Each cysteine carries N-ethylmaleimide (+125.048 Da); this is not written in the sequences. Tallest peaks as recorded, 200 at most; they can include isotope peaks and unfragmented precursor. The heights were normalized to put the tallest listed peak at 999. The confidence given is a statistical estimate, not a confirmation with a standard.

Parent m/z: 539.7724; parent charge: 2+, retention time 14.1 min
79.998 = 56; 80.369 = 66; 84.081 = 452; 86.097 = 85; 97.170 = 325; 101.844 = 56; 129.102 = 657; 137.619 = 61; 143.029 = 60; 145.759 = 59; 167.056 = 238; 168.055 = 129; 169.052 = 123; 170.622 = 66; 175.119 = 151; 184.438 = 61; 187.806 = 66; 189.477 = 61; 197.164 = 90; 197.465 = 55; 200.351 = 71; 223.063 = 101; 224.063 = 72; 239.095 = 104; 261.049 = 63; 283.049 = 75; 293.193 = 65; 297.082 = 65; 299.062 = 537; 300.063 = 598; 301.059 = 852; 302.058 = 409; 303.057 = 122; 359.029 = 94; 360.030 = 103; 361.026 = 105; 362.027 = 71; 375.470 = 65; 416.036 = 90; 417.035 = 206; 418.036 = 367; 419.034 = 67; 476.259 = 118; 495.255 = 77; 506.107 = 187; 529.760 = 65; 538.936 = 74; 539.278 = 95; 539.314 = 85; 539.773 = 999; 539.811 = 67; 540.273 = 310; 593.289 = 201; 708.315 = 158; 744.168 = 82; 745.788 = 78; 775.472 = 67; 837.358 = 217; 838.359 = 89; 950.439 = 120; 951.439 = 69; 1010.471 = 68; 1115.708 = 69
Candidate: KLEN[+0.9840]STTER
Conf.: probable, 90%
Mods: deamidation on N4 | Molecular formula: C43H75N13O19 | Precursor error: +0.0 ppm | Explained intensity: 27% | Bond coverage: 5 of 8 | Source protein: Eukaryotic translation initiation factor 4G1, isoform B (eIF4G1, A8DZ29) | Residues: 736-744 | Order not fixed by the main ion series: S5-E8
What each peak is: 175.12 y1, 593.29 y5, 708.32 y6, 837.36 y7, 950.44 y8, 539.77 prec 2+, 84.08 imm(K-NH3), 86.10 imm(L/I), 540.27 prec 2+ M+1, 838.36 y7 M+1, 951.44 y8 M+1

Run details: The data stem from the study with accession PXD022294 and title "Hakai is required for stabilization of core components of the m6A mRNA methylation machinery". organism=Drosophila melanogaster. Experimental condition: strain: S2R+; material: cells; genotype: control knockdown (lacZ dsRNA). Peptides were produced with trypsin as the protease. The fragmentation method was HCD, and the measurements were made on Q Exactive Plus.